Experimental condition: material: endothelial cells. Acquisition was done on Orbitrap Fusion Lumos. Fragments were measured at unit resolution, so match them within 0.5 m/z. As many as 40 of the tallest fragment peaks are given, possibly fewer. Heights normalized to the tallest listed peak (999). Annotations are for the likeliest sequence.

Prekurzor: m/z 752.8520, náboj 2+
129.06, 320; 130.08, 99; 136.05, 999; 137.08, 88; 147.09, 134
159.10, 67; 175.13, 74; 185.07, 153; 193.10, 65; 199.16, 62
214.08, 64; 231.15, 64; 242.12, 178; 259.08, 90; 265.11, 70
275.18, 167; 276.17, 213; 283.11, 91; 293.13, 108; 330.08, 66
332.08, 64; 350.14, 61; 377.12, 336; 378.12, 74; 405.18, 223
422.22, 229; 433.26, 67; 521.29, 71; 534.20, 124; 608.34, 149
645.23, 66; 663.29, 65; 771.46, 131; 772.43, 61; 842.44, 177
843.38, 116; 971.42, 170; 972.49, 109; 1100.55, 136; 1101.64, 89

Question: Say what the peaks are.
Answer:
* 129.06 = y1-H2O
* 147.09 = y1
* 259.08 = b2-NH3
* 275.18 = y2
* 276.17 = b2
* 377.12 = a3
* 405.18 = b3
* 534.20 = b4
* 645.23 = b5-H2O
* 663.29 = b5
* 842.44 = y7
* 843.38 = y7 M+1
* 971.42 = y8
* 972.49 = y8 M+1
* 1100.55 = y9
* 1101.64 = y9 M+1

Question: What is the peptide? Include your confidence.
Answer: KFEEETFGM[+15.9949]DKK (confidence 0.99)